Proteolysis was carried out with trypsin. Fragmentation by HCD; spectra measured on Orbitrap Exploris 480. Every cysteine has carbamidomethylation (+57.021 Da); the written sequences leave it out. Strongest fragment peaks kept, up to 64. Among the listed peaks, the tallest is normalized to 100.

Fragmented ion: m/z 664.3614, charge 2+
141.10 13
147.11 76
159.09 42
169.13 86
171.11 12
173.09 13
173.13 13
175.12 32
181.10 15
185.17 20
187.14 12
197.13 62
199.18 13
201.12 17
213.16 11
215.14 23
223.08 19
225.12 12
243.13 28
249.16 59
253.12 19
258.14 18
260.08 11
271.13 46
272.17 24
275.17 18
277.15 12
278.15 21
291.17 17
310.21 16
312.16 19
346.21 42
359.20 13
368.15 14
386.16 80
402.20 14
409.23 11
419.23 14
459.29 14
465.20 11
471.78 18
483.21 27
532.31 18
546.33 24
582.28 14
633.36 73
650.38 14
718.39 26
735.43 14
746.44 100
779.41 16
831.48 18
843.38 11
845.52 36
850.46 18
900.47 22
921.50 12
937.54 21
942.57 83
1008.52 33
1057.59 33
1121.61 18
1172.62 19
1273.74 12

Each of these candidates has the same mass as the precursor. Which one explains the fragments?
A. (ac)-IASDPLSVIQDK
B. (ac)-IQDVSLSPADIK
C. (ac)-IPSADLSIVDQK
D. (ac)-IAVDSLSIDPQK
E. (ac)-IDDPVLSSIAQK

E fits best. The b and y ions that match come to 2 for A, 2 for B, 3 for C, 3 for D and 16 for E.

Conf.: fairly confident
Annotation: 746.44 = y7, 169.13 = PV-CO internal, 942.57 = y9, 386.16 = b3, 147.11 = y1, 633.36 = y6, 197.13 = PV internal, 271.13 = b2, 346.21 = y3, 845.52 = y8, 1057.59 = y10, 243.13 = a2, 483.21 = b4, 546.33 = y5, 185.17 = VL-CO internal, 253.12 = b2-H2O, 312.16 = DPV internal, 1172.62 = y11, 275.17 = y2, 471.78 = y9++, 258.14 = y2-NH3, 201.12 = LS internal, 310.21 = PVL internal, 582.28 = b5, 368.15 = b3-H2O, 459.29 = y4, 173.13 = LS-CO internal, 465.20 = b4-H2O, 213.16 = VL internal